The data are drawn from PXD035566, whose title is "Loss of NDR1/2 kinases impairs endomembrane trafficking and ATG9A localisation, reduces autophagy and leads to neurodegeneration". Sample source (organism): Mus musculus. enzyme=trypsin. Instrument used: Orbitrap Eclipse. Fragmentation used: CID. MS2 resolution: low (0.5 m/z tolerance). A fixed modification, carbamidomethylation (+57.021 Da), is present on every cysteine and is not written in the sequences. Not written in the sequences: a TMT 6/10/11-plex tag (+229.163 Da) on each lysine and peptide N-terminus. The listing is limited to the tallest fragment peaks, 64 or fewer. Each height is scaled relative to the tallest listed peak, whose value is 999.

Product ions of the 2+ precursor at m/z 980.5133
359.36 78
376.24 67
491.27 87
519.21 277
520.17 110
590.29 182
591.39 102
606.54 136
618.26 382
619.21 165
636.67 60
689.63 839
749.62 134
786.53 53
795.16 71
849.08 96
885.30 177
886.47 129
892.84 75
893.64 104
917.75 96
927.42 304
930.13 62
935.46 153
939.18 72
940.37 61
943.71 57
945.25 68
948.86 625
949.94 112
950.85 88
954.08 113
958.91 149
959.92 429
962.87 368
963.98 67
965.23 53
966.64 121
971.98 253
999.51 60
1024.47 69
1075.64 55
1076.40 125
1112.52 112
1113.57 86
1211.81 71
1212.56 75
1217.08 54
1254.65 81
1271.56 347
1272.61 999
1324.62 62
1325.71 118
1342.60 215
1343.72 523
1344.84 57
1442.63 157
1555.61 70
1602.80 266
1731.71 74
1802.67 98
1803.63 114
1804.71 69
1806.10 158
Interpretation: ECVAPVLNVLTECAR
Probability correct: 99%
Not ruled out: n/a
Formula: C80[13C]4H143N22[15N]O26S2 | Calculated mass: 1959.0121 Da | Error: -0.0 ppm | Matched intensity: 39% | Backbone bonds with an ion: 9 of 14 | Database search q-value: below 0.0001 | Protein's organism: Mus musculus | Observed mass: 1959.012 Da | Residues whose order the peaks leave open: L10-R15
Matched peaks:
b4 689.63
b3 618.26
y8 962.87
y11 1271.56
b2 519.21
y12 1342.60
a3 590.29
b6 885.30
b3 13C 619.21
y6 749.62
b6 13C 886.47
y12-NH3 1325.71
b8 1112.52
b2 13C 520.17
a2 491.27
b8 13C 1113.57
y11-NH3 1254.65
b1 359.36
b9 1211.81
y8 13C 963.98
y11^2+ 636.67
y9 1075.64
b5 786.53